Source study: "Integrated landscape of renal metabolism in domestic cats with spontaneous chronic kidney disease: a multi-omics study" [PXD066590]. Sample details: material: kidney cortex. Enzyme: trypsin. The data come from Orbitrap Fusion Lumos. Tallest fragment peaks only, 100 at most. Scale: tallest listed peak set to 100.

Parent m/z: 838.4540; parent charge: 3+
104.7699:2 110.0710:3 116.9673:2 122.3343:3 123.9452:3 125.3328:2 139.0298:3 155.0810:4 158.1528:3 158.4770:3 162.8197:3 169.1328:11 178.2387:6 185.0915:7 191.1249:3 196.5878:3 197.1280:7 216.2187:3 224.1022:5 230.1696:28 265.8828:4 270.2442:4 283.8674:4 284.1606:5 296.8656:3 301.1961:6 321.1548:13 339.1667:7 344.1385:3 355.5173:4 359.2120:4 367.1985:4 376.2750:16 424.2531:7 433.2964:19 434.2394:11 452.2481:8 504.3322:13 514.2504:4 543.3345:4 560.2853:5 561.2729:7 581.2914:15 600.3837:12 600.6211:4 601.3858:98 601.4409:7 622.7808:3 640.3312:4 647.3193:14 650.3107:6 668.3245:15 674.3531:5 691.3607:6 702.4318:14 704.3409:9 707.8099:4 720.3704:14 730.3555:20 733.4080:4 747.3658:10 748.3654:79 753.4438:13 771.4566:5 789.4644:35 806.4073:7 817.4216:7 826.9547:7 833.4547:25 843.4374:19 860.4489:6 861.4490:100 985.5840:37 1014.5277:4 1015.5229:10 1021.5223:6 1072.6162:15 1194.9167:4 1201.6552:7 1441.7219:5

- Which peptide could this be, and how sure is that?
  (+229.16)-ESNSTIPGPSLESPVSTPAGK(+229.16)
ID confidence: firm, 99%

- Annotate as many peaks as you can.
  376.2750 is y1+, 433.2964 is y2+, 504.3322 is y3+, 601.3858 is y4+, 301.1961 is y4++, 702.4318 is y5+, 789.4644 is y6+, 985.5840 is y8+, 1072.6162 is y9+, 1201.6552 is y10+, 826.9547 is y15++, 359.2120 is b1+, 560.2853 is b3+, 647.3193 is b4+, 748.3654 is b5+, 861.4490 is b6+, 1015.5229 is b8+, 1441.7219 is b12+, 771.4566 is y6-H2O+, 730.3555 is b5-H2O+, 843.4374 is b6-H2O+, 720.3704 is a5+, 833.4547 is a6+, 155.0810 is PG internal, 169.1328 is PV-CO internal, 185.0915 is PS internal, 197.1280 is PV internal, 284.1606 is SPV internal, 339.1667 is PGPS internal, 452.2481 is PGPSL internal, 514.2504 is PSLES internal, 581.2914 is PGPSLE internal, 230.1696 is cleaved tag

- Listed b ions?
  b1, b3, b4, b5, b6, b8 and b12.